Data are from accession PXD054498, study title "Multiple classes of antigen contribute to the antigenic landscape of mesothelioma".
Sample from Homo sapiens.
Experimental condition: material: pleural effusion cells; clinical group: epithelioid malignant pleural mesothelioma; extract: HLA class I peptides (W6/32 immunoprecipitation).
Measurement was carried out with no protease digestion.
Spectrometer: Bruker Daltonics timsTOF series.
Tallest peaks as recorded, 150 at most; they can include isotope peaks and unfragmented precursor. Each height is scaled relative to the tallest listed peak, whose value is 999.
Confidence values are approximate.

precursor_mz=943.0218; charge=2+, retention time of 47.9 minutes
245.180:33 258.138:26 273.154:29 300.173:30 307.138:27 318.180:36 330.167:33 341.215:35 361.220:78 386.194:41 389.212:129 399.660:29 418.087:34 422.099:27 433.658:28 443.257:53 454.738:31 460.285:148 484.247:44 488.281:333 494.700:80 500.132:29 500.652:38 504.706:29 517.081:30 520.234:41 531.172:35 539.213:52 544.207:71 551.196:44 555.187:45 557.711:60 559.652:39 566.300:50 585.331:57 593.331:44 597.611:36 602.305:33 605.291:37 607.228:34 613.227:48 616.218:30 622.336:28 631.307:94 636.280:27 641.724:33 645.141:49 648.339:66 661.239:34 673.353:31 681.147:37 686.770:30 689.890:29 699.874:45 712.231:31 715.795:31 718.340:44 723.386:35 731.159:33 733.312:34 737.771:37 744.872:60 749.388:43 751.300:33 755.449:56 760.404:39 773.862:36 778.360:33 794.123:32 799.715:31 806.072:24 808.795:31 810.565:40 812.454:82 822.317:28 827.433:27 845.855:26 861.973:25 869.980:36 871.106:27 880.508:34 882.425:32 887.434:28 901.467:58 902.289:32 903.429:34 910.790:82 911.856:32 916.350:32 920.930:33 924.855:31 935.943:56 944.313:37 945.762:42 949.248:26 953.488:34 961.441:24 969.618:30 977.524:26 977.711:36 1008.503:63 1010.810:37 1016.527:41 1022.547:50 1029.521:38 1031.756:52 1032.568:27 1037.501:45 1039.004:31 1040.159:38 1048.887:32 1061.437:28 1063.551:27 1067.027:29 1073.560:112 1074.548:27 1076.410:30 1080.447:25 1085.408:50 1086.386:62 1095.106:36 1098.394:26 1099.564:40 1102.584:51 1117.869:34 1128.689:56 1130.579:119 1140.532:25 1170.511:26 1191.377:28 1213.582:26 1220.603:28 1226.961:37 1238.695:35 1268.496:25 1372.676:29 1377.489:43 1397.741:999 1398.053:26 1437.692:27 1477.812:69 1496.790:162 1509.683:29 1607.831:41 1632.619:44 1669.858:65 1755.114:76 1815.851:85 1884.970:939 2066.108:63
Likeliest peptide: FIGAVPGIGPSLQKPFQE
Certainty: fairly high, 90%
Alternatives: -
Mods: none
Mass error: +7.7 ppm
Bond coverage: 9 of 17
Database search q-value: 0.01
Taxon: Homo sapiens
Identified fragments: 300.173 [b3-H2O], 318.180 [b3], 341.215 [internal-IGAV], 361.220 [a4], 389.212 [b4], 460.285 [a5], 488.281 [b5], 520.234 [y4], 585.331 [b6], 622.336 [y11^2], 631.307 [y5-NH3], 648.339 [y5], 723.386 [b15-NH3^2], 755.449 [b8], 812.454 [b9], 1073.560 [y9], 1074.548 [y9 iso1], 1130.579 [y10], 1397.741 [y13], 1496.790 [y14], 1607.831 [y16-NH3]